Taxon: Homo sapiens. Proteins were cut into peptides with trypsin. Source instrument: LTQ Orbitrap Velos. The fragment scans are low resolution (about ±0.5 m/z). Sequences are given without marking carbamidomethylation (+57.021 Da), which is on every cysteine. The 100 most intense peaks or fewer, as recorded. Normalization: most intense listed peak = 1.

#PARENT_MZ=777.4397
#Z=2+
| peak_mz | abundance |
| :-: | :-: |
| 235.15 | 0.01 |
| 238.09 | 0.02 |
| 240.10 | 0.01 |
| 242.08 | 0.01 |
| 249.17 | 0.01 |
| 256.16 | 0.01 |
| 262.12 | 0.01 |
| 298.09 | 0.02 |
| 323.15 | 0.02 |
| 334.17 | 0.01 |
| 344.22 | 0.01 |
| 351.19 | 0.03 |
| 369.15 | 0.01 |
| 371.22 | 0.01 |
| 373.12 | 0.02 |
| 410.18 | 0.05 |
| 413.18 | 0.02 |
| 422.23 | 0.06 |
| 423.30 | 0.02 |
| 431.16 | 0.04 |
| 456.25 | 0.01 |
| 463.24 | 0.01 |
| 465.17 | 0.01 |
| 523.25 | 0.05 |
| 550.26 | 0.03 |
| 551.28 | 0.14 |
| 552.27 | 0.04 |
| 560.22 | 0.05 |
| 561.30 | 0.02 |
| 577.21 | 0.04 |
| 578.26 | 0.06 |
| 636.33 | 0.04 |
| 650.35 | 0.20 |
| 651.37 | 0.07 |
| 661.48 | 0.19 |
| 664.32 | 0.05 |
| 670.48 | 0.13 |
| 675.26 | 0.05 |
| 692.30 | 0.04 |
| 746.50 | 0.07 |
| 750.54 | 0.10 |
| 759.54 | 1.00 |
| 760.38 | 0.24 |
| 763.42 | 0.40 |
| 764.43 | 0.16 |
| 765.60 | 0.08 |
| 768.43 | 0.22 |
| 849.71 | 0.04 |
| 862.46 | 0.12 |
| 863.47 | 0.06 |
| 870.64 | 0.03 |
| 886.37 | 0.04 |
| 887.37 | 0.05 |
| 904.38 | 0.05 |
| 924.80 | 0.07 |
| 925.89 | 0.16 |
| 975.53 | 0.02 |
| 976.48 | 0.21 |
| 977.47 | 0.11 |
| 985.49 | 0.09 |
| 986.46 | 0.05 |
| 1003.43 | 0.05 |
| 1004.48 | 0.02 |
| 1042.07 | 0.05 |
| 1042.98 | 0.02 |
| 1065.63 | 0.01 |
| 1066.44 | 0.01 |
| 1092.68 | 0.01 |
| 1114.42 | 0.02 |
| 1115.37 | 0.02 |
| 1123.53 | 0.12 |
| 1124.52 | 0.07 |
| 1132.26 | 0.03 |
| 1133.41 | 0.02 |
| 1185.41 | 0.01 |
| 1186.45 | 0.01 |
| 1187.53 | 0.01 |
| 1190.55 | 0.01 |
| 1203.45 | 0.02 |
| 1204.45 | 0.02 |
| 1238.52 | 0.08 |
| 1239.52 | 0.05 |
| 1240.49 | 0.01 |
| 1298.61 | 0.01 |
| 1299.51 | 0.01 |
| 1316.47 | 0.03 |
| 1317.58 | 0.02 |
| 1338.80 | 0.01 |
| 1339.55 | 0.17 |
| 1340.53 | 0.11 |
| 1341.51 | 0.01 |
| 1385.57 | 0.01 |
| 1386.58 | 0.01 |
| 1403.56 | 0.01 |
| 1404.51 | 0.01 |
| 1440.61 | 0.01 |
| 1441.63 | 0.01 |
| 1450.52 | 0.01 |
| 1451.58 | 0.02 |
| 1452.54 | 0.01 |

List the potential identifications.
  LTTDFNVIVEALSK(+4), very strong

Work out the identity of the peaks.
351.19 y(3), 422.23 y(4), 551.28 y(5), 650.35 y(6), 763.42 y(7), 862.46 y(8), 976.48 y(9), 1123.53 y(10), 1238.52 y(11), 1339.55 y(12), 670.48 y(12)++, 431.16 b(4), 578.26 b(5), 692.30 b(6), 904.38 b(8), 1003.43 b(9), 1203.45 b(11), 661.48 y(12)-H2O++, 560.22 b(5)-H2O, 675.26 b(6)-NH3, 886.37 b(8)-H2O, 887.37 b(8)-NH3, 985.49 b(9)-H2O, 550.26 a(5), 664.32 a(6), 975.53 a(9), 768.43 parent-H2O++, 423.30 y(4) iso1, 552.27 y(5) iso1, 561.30 b(5)-H2O iso1, 651.37 y(6) iso1, 764.43 y(7) iso1, 863.47 y(8) iso1, 977.47 y(9) iso1, 1004.48 b(9) iso1, 1124.52 y(10) iso1, 1204.45 b(11) iso1, 1239.52 y(11) iso1, 1340.53 y(12) iso1

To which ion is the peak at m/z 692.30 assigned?
For m/z 692.30, the assignment is b(6): the first 6 residues (LTTDFN), charge 1+.

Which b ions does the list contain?
b4, b5, b6, b8, b9 and b11.

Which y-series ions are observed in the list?
y3, y4, y5, y6, y7, y8, y9, y10, y11 and y12.